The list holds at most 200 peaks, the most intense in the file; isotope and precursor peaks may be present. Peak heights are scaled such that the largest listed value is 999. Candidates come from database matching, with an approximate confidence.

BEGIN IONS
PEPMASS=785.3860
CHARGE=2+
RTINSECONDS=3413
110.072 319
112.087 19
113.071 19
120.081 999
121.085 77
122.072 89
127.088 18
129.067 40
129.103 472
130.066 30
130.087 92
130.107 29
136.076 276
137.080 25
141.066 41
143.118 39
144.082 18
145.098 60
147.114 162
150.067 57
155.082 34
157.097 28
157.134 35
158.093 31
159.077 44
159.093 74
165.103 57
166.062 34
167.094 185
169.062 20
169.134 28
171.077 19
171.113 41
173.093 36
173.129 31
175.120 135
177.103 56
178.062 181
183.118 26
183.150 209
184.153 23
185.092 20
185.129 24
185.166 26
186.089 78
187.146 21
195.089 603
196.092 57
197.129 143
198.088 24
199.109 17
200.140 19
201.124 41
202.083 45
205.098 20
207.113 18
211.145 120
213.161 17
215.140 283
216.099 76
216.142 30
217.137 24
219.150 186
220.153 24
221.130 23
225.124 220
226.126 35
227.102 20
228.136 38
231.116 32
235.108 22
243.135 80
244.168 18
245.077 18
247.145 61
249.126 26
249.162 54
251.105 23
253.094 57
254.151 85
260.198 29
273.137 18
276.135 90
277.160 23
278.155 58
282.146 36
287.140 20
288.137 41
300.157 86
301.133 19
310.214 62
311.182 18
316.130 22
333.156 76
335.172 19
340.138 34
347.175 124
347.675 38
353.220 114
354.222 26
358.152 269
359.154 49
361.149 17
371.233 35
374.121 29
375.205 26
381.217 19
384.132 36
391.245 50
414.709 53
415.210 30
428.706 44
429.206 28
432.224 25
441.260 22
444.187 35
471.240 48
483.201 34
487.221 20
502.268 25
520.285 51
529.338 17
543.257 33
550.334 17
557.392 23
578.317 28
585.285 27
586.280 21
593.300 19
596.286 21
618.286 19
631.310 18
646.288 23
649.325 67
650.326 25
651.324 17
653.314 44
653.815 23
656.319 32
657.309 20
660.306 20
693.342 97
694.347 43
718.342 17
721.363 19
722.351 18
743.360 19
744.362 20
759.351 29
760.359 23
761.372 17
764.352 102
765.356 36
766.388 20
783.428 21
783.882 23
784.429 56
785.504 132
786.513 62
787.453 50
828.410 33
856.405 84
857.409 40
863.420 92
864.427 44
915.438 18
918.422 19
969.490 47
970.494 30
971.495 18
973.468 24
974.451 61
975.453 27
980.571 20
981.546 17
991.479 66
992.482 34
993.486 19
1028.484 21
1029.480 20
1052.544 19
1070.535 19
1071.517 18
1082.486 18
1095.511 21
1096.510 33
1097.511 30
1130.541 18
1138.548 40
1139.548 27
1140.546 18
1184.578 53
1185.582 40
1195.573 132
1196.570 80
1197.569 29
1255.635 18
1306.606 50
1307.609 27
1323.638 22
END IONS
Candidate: VFQGFQVDEELMK (0.99)
Chemical formula: C71H108N16O22S | Calculated monoisotopic mass: 1568.7545 Da | Backbone bonds with an ion: 10 of 12 | Neutral mass: 1568.757 Da
Peak assignments:
120.081 imm F
121.085 imm F isotope
129.103 y1-H2O
130.087 y1-NH3
130.107 y1-H2O isotope
147.114 y1
219.150 a2
220.153 a2 isotope
247.145 b2
278.155 y2
333.156 internal FQG
374.121 internal DEE
375.205 b3
432.224 b4
502.268 y4-H2O
520.285 y4
631.310 y5-H2O
649.325 y5
650.326 y5 isotope
651.324 y5 2nd isotope
653.314 y11-H2O^2
653.815 y11-H2O^2 isotope
764.352 y6
765.356 y6 isotope
863.420 y7
864.427 y7 isotope
973.468 y8-H2O
974.451 y8-NH3
975.453 y8-NH3 isotope
991.479 y8
992.482 y8 isotope
993.486 y8 2nd isotope
1138.548 y9
1139.548 y9 isotope
1140.546 y9 2nd isotope
1195.573 y10
1196.570 y10 isotope
1197.569 y10 2nd isotope
1306.606 y11-NH3
1307.609 y11-NH3 isotope
1323.638 y11

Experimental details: Protease used: trypsin. Peptides were fragmented with HCD.